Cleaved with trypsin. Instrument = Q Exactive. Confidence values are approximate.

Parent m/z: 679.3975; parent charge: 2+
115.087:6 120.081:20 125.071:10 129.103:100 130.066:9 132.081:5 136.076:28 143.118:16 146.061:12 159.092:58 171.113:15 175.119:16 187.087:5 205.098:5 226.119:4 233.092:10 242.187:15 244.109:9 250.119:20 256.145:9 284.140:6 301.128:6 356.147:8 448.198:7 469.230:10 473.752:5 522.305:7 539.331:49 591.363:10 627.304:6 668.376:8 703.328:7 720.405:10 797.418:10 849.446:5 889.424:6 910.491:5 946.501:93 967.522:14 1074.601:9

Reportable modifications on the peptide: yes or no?
None to report.

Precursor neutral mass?
The m/z less the proton mass (1.00728), all multiplied by 2, is 1356.780 Da.

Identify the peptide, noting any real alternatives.
GLLKPEELVFGR
Confidence: almost certain

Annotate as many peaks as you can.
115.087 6 unknown
120.081 20 Imm-F
125.071 10 unknown
129.103 100 unknown
130.066 9 unknown
132.081 5 unknown
136.076 28 unknown
143.118 16 a2
146.061 12 unknown
159.092 58 unknown
171.113 15 b2
175.119 16 y1
187.087 5 unknown
205.098 5 unknown
226.119 4 unknown
233.092 10 unknown
242.187 15 unknown
244.109 9 unknown
250.119 20 unknown
256.145 9 unknown
284.140 6 unknown
301.128 6 unknown
356.147 8 internal PEE
448.198 7 unknown
469.230 10 internal PEEL
473.752 5 y8^2
522.305 7 unknown
539.331 49 unknown
591.363 10 y5
627.304 6 unknown
668.376 8 unknown
703.328 7 unknown
720.405 10 y6
797.418 10 unknown
849.446 5 y7
889.424 6 unknown
910.491 5 unknown
946.501 93 y8
967.522 14 unknown
1074.601 9 y9

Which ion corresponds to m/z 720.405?
You are looking at y6 at m/z 720.405, which corresponds to the last 6 residues (ELVFGR), charge 1+.